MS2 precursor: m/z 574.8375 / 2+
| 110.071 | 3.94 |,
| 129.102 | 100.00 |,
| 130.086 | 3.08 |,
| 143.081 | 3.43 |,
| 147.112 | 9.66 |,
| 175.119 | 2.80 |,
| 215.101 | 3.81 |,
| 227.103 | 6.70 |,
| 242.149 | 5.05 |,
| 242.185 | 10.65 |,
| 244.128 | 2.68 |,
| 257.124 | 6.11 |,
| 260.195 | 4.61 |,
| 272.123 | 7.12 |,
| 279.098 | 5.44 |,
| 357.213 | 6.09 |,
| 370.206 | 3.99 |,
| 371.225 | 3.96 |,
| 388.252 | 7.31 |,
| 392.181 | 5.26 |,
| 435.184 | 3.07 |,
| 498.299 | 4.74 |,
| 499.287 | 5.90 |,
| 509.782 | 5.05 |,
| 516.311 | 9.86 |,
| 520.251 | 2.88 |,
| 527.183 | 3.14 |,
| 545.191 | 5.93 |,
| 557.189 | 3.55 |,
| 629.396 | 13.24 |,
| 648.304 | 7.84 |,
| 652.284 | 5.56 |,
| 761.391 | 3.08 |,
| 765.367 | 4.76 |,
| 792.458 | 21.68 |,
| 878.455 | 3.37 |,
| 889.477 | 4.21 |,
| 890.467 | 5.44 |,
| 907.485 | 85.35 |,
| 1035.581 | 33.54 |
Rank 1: LKDYIQQLK
Chance of being right: 0.99
Modifications: none | Calculated monoisotopic mass: 1147.6601 Da | Error: +0.3 ppm | Order not shown by the fragments: none
Assignments: 147.112 is y1; 260.195 is y2; 388.252 is y3; 516.311 is y4; 629.396 is y5; 792.458 is y6; 907.485 is y7; 1035.581 is y8; 242.185 is b2; 357.213 is b3; 889.477 is b7; 129.102 is y1-H2O; 130.086 is y1-NH3; 371.225 is y3-NH3; 498.299 is y4-H2O; 499.287 is y4-NH3; 890.467 is y7-NH3; 509.782 is y8-NH3^2+; 242.149 is int(IQ); 244.128 is int(KD); 257.124 is int(QQ); 279.098 is int(DY); 370.206 is int(IQQ); 392.181 is int(DYI)

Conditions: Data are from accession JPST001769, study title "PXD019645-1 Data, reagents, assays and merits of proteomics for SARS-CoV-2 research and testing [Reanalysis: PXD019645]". Proteins were digested with trypsin. The mass spectrometer used for acquisition was Orbitrap Fusion Lumos.